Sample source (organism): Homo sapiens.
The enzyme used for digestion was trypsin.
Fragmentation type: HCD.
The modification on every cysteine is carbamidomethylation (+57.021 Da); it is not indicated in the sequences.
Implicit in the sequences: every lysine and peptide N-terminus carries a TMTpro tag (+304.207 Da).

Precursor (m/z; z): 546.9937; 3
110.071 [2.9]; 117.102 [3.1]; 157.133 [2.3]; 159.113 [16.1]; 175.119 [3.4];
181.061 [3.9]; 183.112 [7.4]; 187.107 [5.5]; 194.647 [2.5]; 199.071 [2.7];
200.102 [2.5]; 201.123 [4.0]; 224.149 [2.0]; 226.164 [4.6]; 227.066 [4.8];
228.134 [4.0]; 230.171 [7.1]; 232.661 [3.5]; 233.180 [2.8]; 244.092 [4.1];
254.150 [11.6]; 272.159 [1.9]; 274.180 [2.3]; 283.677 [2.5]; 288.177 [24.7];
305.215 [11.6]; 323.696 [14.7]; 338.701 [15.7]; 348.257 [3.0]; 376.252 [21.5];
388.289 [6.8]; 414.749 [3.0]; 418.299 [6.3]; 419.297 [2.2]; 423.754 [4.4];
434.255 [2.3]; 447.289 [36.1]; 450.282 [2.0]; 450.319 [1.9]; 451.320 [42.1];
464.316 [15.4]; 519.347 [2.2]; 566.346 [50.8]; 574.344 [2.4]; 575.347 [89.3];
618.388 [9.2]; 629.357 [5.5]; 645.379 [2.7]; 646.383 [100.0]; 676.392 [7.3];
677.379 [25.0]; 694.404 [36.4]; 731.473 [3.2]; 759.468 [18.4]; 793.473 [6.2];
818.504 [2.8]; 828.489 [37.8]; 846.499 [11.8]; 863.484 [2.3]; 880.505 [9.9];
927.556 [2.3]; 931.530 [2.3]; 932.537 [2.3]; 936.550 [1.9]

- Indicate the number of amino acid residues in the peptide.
  Its length is 10 residues.

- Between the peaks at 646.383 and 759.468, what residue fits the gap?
  With a residue mass of 113.084, leucine or isoleucine (L/I) matches the gap of 113.085.

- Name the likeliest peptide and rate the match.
    AAQALSVQDK 0.99

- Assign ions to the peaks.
    646.383 b4
  575.347 b3
  566.346 y2
  451.320 y1
  828.489 b6-H2O
  694.404 y3
  447.289 b2
  677.379 y3-NH3
  376.252 b1
  759.468 b5
  159.113 internal SV-CO
  338.701 y3-H2O++
  846.499 b6
  305.215 intact tag
  254.150 internal ALS-H2O
  880.505 y5
  618.388 a4
  183.112 internal LS-H2O
  676.392 y3-H2O
  793.473 y4
  187.107 internal SV
  629.357 b4-NH3
  226.164 y1++
  244.092 internal QD
  201.123 internal LS
  228.134 internal VQ
  731.473 a5
  348.257 a1
  818.504 a6
  283.677 y2++
  200.102 internal AQ
  863.484 y5-NH3
  927.556 b7-H2O
  419.297 a2
  272.159 internal ALS

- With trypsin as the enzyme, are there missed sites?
  There are none.

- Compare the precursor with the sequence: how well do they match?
  m/z calculated: 546.9939. Resulting error: -0.3 ppm.

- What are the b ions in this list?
  b1, b2, b3, b4, b5 and b6.